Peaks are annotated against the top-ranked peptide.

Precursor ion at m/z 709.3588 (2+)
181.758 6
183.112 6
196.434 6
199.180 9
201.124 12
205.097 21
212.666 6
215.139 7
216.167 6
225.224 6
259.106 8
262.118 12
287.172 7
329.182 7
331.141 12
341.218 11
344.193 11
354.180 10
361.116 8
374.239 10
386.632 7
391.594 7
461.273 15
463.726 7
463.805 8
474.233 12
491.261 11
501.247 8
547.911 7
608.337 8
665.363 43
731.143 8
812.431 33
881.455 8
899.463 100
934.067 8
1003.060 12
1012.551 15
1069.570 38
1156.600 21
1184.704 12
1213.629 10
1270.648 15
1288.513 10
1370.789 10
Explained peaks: y3 = 374.239; y4 = 461.273; y5 = 608.337; y6 = 665.363; y7 = 812.431; y8 = 899.463; y9 = 1012.551; y10 = 1069.570; y11 = 1156.600; y12 = 1213.629; y13 = 1270.648; b2 = 205.097; b3 = 262.118; y8-H2O = 881.455; b4-H2O = 331.141; b6-H2O = 501.247; internal-LS-H2O = 183.112; internal-LS = 201.124; internal-GGSG = 259.106
Proposed sequence: FGGSGLSFGFSNIK (confidence 99%)
PTMs: none | Molecular formula: C66H96N16O19 | Monoisotopic mass: 1416.7038 Da | Intensity explained: 64% | Taxon: Saccharomyces cerevisiae | Order not fixed by the main ion series: N12-K14

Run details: Source species: Saccharomyces cerevisiae. Peptides were produced with trypsin as the protease. The instrument used was Orbitrap Fusion Lumos. Where isotope peaks gave a fragment's charge, it was converted to its singly charged m/z.